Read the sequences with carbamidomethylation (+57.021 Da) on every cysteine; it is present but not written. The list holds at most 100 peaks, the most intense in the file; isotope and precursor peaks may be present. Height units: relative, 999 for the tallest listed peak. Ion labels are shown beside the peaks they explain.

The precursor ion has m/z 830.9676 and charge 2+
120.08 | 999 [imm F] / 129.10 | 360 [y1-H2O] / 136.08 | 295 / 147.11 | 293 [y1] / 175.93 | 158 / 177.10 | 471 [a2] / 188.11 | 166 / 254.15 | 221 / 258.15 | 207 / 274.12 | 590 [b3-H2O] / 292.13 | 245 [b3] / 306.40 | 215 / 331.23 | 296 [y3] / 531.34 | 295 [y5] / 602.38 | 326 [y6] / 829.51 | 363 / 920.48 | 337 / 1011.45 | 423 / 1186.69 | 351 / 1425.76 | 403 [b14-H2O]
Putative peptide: GFSALENLQVASILAK (confidence 0.45); alternatively GFSALENLQVASIIAK (confidence 0.45)

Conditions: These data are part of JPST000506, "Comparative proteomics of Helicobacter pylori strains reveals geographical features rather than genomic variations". Sample details: organism: Helicobacter pylori. Enzyme: trypsin.